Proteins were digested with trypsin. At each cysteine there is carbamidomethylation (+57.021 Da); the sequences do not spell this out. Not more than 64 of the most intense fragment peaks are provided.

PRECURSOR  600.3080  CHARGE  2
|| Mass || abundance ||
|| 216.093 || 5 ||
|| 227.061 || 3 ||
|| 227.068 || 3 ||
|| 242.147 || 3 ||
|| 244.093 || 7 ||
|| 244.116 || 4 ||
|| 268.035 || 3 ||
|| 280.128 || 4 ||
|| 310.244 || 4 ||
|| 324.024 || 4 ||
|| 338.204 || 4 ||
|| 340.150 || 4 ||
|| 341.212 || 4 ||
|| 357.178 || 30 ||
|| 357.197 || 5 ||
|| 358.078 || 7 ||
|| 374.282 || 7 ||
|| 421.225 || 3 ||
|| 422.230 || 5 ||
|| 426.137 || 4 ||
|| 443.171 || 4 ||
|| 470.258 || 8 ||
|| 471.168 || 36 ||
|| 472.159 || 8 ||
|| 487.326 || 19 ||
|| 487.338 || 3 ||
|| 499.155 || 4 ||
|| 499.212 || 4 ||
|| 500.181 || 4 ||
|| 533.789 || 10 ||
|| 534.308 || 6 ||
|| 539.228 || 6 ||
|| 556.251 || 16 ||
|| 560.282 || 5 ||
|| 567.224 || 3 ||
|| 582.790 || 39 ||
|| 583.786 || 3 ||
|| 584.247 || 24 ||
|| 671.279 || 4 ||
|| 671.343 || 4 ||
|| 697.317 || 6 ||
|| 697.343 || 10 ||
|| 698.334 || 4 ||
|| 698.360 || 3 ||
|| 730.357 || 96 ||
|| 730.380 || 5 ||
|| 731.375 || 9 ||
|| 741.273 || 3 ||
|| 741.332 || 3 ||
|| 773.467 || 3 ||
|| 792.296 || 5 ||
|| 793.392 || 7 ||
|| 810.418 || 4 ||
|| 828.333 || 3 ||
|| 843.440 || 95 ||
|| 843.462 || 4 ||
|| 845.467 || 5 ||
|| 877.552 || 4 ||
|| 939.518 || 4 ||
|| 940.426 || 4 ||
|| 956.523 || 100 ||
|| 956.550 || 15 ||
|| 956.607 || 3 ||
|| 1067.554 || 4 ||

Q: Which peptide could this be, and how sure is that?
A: {"DQLIY(ph)NLLK": "99%"}

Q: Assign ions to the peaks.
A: 487.326 is y4, 730.357 is y5, 843.440 is y6, 956.523 is y7, 244.093 is b2, 357.178 is b3, 470.258 is b4, 940.426 is b7, 1067.554 is y8-NH3, 227.068 is b2-NH3, 340.150 is b3-NH3, 358.078 is Y(ph)N internal, 471.168 is IY(ph)N internal, 584.247 is LIY(ph)N internal

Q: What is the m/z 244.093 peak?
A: m/z 244.093 is identified as b2, representing the first 2 residues (DQ), charge 1+.

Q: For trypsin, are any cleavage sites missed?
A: No site was missed.